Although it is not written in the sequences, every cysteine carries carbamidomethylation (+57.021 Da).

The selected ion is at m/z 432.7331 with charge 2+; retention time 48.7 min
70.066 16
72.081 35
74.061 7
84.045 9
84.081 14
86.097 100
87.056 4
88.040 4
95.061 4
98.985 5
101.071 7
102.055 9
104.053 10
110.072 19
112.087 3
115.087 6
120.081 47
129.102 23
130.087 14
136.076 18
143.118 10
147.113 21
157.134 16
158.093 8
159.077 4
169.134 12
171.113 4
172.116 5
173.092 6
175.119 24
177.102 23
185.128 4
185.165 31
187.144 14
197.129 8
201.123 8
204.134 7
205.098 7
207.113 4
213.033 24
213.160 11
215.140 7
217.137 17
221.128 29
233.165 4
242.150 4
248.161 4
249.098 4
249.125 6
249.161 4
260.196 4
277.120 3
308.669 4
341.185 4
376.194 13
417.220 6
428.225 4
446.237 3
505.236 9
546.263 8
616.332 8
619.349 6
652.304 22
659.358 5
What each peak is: immonium V 72.081, immonium E-18 84.045, immonium L/I 86.097, immonium E 102.055, immonium R-17 112.087, immonium F 120.081, y1-17 158.093, y1 175.119, a2 185.165, b2 213.160, y4 376.194, y5 505.236, y6 652.304
Candidates:
- VLFEGSGR 95%
Modifications: none
Chemical formula: C38H61N11O12
Monoisotopic mass: 863.4501 Da
Mass error: +1.8 ppm
Intensity explained: 41%
Cleavages seen: 4 of 7
From protein: AP-1 complex subunit mu-1-I (unc-101, P35602)
Location: 217-224
Protein's organism: Caenorhabditis elegans
Observed mass: 863.452 Da

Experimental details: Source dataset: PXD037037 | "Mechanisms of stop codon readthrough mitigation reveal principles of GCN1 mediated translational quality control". Species in the dataset: Caenorhabditis elegans and Homo sapiens. enzyme=trypsin. Precursors were fragmented using HCD; instrument: Q Exactive HF.